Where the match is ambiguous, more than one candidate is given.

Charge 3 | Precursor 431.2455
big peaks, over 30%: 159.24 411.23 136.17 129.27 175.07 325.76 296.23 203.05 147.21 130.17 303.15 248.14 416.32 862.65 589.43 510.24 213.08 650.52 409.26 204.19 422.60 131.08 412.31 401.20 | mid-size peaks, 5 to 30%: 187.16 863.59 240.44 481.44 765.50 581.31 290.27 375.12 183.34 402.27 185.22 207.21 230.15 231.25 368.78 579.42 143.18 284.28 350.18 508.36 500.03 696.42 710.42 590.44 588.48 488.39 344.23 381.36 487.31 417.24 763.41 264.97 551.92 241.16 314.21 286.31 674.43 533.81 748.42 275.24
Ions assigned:
175.07  y(1)
303.15  y(2)
416.32  y(3)
579.42  y(4)
290.27  y(4)^2
650.52  y(5)
325.76  y(5)^2
765.50  y(6)
862.65  y(7)
481.44  y(8)^2
314.21  b(3)-NH3
136.17  Imm-Y
417.24  y(3) iso1
863.59  y(7) iso1
Top hit: KAMVPDAYIKR (99%)
Modified residues: none
Molecular formula: C58H98N16O15S
Calculated monoisotopic mass: 1290.7118 Da
Error: +2.2 ppm
Explained intensity: 27%
Backbone bonds with an ion: 8 of 10
Residues whose order the peaks leave open: K1-M3

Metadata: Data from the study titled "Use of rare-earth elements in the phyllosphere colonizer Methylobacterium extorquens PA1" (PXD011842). The sample was sourced from Methylorubrum extorquens PA1. Recorded for this sample: strain: PA1; material: bacterial cells. Enzyme: trypsin. Mass spectrometer: Orbitrap Fusion. Fragmentation method: HCD. Low-resolution MS/MS; allow 0.5 m/z on fragment masses.